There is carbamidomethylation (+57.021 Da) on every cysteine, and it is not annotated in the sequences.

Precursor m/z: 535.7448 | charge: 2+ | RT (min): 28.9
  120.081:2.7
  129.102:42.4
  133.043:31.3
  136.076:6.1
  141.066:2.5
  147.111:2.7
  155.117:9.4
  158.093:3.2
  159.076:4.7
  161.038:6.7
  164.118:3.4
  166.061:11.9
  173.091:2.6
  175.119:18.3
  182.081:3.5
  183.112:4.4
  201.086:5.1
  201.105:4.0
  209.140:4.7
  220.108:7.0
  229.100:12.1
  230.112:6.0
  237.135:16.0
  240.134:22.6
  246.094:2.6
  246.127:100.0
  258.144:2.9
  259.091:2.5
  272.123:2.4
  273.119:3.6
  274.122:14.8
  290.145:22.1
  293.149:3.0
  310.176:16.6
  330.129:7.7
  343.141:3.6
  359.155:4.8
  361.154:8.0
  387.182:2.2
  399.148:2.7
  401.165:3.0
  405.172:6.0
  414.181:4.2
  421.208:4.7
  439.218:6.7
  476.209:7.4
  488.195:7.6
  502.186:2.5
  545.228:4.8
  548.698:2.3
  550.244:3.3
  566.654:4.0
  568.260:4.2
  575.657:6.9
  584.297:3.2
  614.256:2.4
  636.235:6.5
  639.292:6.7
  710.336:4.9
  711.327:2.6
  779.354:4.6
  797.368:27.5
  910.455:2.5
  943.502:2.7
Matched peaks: y1 = 182.08, y2 = 310.18, y3 = 439.22, y4 = 568.26, y5 = 639.29, y6 = 710.34, y7 = 797.37, y8 = 910.46, b2 = 274.12, b3 = 361.15, y2-NH3 = 293.15, y3-H2O = 421.21, y4-H2O = 550.24, y7-H2O = 779.35, b3-H2O = 343.14, b4-H2O = 414.18, b6-H2O = 614.26, a1 = 133.04, a2 = 246.13, int(SA-H2O) = 141.07, int(SA) = 159.08, int(AE-CO) = 173.09, int(AE) = 201.09, int(SAA) = 230.11, int(EK-H2O) = 240.13, int(EK) = 258.14, int(EE) = 259.09, int(AAE) = 272.12, int(AEE) = 330.13, int(SAAE) = 359.16, int(AAEE) = 401.17, Imm-Y = 136.08
First choice: CLSAAEEKY
Certainty: confident
Modified residues: only the fixed ones

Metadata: The sample comes from Homo sapiens. Conditions of this sample: material: L-PRF conditioned medium; extract: conditioned medium, 3 kDa ultrafiltration. Digestion enzyme: trypsin. Precursors were fragmented using HCD; instrument: LTQ Orbitrap Elite.